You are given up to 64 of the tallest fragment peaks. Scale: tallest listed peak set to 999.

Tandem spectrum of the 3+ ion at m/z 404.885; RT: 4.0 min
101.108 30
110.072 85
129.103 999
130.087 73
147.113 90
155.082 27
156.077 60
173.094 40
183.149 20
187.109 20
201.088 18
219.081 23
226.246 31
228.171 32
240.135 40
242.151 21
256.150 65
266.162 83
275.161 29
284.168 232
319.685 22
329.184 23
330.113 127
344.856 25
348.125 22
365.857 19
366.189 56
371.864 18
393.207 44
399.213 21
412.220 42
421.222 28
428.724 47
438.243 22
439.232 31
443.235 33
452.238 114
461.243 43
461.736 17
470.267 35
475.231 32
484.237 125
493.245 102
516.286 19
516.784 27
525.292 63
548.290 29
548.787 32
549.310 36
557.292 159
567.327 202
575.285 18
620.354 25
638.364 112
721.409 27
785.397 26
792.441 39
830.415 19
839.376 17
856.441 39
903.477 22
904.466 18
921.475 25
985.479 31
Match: VKEAM(ox)APK(cm)HK
Probability: 0.75
Assignments: 101.11 = imm K, 110.07 = imm H, 129.10 = y1-H2O, 130.09 = y1-NH3, 147.11 = y1, 228.17 = b2, 266.16 = y2-H2O, 284.17 = y2, 319.69 = y5^2, 329.18 = internal KEA, 330.11 = internal EAM(ox)-H2O, 348.13 = internal EAM(ox), 371.86 = y9^3, 393.21 = y6^2, 399.21 = precursor-NH3^3, 421.22 = internal PK(cm)H, 428.72 = y7^2, 461.24 = y8-CH4SO^2, 470.27 = y3, 484.24 = y8-H2O^2, 493.25 = y8^2, 525.29 = y9-CH4SO^2, 548.29 = y9-H2O^2, 548.79 = y9-NH3^2, 557.29 = y9^2, 567.33 = y4, 575.29 = b5, 638.36 = y5, 785.40 = y6, 792.44 = y7-CH4SO, 856.44 = y7, 921.48 = y8-CH4SO, 985.48 = y8

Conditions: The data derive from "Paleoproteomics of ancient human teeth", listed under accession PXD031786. Sample origin: Homo sapiens. Experimental condition: material: ancient tooth. The digestion used trypsin. MS instrument: Orbitrap Exploris 480.